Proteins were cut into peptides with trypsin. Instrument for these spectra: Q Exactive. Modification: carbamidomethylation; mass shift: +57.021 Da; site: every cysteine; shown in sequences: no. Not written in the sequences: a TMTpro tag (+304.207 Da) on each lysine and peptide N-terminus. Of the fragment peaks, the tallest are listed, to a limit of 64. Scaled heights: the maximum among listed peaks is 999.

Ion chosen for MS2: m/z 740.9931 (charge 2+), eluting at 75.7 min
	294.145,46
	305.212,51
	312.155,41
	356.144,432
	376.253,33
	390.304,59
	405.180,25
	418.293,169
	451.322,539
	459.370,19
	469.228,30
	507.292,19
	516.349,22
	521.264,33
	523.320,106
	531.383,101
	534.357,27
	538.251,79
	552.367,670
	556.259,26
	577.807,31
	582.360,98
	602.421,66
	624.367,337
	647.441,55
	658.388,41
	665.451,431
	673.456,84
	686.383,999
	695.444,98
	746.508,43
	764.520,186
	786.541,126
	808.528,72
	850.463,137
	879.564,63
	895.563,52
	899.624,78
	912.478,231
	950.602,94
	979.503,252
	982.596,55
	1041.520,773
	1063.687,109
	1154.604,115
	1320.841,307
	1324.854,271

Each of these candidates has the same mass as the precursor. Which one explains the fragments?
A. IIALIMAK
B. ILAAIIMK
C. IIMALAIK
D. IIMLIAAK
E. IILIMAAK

B, sequence ILAAIIMK. Matched b and y ions per candidate: 7 for A, 12 for B, 5 for C, 5 for D and 5 for E.

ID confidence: 99%
Assigned peaks:
y1 451.322
y2 582.360
y3 695.444
y4 808.528
y5 879.564
y6 950.602
y7 1063.687
b2 531.383
b3 602.421
b4 673.456
b5 786.541
b6 899.624
a1 390.304
tag ion 305.212
Probably mixed in: AFYPEEISSMVLTK [z=3] - b2 523.320, y2 552.367, y3 665.451, b3 686.383, y4 764.520, y5 895.563, b5 912.478, y6 982.596, b6 1041.520, b7 1154.604